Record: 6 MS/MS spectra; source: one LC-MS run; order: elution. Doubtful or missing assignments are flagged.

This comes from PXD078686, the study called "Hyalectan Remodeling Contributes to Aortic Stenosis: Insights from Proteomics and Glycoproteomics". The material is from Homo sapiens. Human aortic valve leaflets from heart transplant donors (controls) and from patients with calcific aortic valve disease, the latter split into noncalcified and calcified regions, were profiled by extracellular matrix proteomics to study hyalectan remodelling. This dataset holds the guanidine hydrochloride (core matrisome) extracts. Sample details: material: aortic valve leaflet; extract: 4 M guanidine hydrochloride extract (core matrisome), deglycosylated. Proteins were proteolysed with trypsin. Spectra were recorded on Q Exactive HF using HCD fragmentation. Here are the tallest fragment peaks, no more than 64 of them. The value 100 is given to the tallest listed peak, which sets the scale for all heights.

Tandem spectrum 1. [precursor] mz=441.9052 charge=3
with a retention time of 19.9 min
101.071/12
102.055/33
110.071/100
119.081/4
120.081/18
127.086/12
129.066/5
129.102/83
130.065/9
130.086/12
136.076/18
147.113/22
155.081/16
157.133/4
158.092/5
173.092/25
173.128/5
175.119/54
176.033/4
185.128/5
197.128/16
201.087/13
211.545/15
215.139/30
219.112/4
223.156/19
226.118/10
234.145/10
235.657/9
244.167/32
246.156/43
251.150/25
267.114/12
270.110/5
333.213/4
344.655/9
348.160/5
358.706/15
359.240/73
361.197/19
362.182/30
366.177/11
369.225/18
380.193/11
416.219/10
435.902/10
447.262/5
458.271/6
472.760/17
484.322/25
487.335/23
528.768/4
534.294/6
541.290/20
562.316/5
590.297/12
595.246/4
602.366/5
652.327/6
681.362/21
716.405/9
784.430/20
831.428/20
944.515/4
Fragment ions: H immonium = 110.071, y3+ = 359.240, y1+ = 175.119, y2+ = 246.156, a1+ = 102.055, b3-H2O+ = 362.182, a2+ = 215.139, internal LH = 251.150, y4+ = 487.335, y9++ = 541.290, y7+ = 831.428, y9+++ = 361.197, internal LH-CO = 223.156, y8++ = 472.760, y6++ = 358.706, b5-H2O+ = 590.297, internal HLD = 366.177, b3+ = 380.193, precursor-H2O+++ = 435.902, y7++ = 416.219, y6+ = 716.405, y4-NH3++ = 235.657, internal LA = 185.128, y5+ = 602.366, y1-NH3+ = 158.092, internal LA-CO = 157.133, y8+ = 944.515
Top hit: ELHLDNN[Deamidated]KLAR 0.90 or ELHLDN[Deamidated]NKLAR 0.05
Same sequence; the site is what is uncertain.
Modified residues: deamidation on N7
Calculated monoisotopic mass: 1322.6943 Da
Backbone bonds with an ion: 9 of 10

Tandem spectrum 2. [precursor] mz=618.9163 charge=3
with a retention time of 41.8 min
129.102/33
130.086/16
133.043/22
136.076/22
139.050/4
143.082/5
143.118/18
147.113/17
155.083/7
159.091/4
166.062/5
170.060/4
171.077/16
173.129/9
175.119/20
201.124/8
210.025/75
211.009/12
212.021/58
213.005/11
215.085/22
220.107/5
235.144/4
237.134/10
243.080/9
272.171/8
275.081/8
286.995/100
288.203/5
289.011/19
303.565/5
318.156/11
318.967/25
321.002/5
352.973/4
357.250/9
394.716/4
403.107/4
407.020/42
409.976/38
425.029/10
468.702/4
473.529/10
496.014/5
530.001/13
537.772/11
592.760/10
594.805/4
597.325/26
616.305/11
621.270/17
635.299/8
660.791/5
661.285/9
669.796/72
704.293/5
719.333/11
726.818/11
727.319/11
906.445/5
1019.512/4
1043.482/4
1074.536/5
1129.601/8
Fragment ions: y12++ = 669.796, C(cam) immonium = 133.043, a2+ = 215.085, y1+ = 175.119, y11++ = 621.270, y5++ = 318.156, y13++ iso1 = 727.319, y13++ = 726.818, y10++ = 592.760, y12-NH3++ = 661.285, b2+ = 243.080, y5+ = 635.299, y12-H2O++ = 660.791, y8++ = 468.702, b3+ = 403.107
Top hit: C[Pyro-carbamidomethyl]VC[Carbamidomethyl]NPGFTGEDC[Carbamidomethyl]GSRR 0.75 or other 0.25

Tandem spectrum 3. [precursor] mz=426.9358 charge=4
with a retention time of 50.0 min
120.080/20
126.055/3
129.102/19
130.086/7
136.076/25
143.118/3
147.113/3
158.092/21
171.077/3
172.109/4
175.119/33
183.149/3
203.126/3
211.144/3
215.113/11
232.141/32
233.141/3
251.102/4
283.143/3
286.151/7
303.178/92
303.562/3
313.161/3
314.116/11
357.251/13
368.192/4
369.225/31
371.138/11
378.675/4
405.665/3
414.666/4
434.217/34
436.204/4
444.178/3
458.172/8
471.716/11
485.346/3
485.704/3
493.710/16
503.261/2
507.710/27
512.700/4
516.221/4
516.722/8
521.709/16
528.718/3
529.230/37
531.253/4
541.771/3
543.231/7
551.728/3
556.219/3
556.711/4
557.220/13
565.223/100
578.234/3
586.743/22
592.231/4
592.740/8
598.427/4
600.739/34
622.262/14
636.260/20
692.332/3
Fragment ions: b10++ = 565.223, y3+ = 303.178, b11++ = 600.739, y4+ = 434.217, y1+ = 175.119, y2+ = 232.141, b9++ = 507.710, y1-NH3+ = 158.092, b12++ = 636.260, y2-NH3+ = 215.113, b8++ = 458.172, y3-NH3+ = 286.151, b10-NH3++ = 556.711, b11-NH3++ = 592.231, b10-H2O++ = 556.219
Top hit: DWHGVPGQVDAAMAGR + a calcium ion in place of two protons (+37.947 Da) (site open) 0.90

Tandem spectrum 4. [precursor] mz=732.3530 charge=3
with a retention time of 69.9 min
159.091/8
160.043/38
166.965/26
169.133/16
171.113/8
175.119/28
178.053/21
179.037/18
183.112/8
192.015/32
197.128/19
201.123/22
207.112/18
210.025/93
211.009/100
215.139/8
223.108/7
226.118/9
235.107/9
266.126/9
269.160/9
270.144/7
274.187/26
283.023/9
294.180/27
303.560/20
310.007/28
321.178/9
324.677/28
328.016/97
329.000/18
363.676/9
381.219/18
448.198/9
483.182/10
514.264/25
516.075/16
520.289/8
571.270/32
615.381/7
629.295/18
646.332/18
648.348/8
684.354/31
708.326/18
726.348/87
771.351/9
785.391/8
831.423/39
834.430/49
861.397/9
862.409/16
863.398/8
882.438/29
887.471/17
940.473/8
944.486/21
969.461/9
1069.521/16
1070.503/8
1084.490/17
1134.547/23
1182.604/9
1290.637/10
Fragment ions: y7+ = 831.423, y5+ = 571.270, y6+ = 684.354, a2+ = 207.112, b2+ = 235.107, y3+ = 321.178
Top hit: FSYSKN[Deamidated]ETYQLFLSYSSK selected as M+2 0.40 or FSYSKNETYQ[Deamidated]LFLSYSSK selected as M+2 0.15 or other 0.45

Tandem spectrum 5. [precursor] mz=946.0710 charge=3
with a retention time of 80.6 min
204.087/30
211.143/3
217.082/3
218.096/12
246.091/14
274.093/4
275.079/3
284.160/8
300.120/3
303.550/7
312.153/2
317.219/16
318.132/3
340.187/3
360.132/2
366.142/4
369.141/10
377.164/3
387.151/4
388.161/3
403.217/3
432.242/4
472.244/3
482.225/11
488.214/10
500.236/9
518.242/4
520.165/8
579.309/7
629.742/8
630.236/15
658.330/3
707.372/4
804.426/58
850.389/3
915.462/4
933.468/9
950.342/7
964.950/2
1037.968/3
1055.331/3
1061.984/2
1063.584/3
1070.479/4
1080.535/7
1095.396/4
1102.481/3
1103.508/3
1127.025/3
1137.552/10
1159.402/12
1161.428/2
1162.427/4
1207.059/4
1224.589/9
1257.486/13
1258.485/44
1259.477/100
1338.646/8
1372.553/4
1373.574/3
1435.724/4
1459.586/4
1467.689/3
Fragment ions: y8+ = 804.426, y3+ = 317.219, b2+ = 246.091, a2+ = 218.096, y11+ = 1137.552, internal PGAFD = 488.214, y9+ = 933.468, y12+ = 1224.589, b4+ = 520.165, y13+ = 1338.646, y5+ = 579.309, y10+ = 1080.535, y21-CH4SO++ = 1070.479, y9-H2O+ = 915.462, y7+ = 707.372, y4+ = 432.242, y21++ = 1102.481, y20++ = 1037.968, y16++ = 850.389, b3+ = 360.132
Top hit: NMNC[Carbamidomethyl]IEM[Oxidation]GGNPLENSGFEPGAFDGLK plus a sodium ion in place of a proton (+21.982 Da), site not determined 0.80 or NMNC[Carbamidomethyl]IEMGGNP[Oxidation]LENSGFEPGAFDGLK and a sodium ion in place of a proton (+21.982 Da), position not fixed by the fragments 0.10
Same sequence; the site is what is uncertain.

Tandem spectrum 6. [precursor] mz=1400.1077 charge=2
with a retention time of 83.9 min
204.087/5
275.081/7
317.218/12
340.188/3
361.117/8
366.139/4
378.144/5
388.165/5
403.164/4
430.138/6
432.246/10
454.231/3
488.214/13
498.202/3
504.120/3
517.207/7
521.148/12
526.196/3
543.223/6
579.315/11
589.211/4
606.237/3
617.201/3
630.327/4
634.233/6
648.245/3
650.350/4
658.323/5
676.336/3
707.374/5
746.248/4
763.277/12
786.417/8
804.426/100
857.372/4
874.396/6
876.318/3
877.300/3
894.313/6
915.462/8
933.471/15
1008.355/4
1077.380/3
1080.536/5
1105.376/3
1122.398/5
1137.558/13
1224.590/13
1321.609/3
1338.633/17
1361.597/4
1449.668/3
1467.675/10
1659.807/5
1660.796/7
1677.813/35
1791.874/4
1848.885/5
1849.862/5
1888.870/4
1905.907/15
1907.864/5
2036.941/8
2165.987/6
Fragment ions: y8+ = 804.426, y16+ = 1677.813, y13+ = 1338.633, y19+ = 1905.907, y9+ = 933.471, y12+ = 1224.590, y11+ = 1137.558, internal PGAFD = 488.214, y3+ = 317.218, b6+ = 763.277, b4+ = 521.148, y5+ = 579.315, y14+ = 1467.675, y4+ = 432.246, y9-H2O+ = 915.462, y20+ = 2036.941, y8-H2O+ = 786.417, b3+ = 361.117, y16-NH3+ = 1660.796, b7+ = 894.313, y21+ = 2165.987, b5+ = 634.233, y18+ = 1848.885, y16-H2O+ = 1659.807, b10+ = 1122.398, y10+ = 1080.536, y7+ = 707.374, b9+ = 1008.355, b6-NH3+ = 746.248, y6+ = 650.350, internal C[Carbamidomethyl]IE = 403.164, y19-NH3+ = 1888.870, a5+ = 606.237, internal PLE = 340.188, y13-NH3+ = 1321.609, b5-NH3+ = 617.201, internal NPLE = 454.231, b10-NH3+ = 1105.376, b4-NH3+ = 504.120, y14-H2O+ = 1449.668
Top hit: NMN[Deamidated]C[Carbamidomethyl]IEMGGNPLENSGFEPGAFDGLK 0.65 or N[Deamidated]MNC[Carbamidomethyl]IEMGGNPLENSGFEPGAFDGLK 0.30
Same sequence; the site is what is uncertain.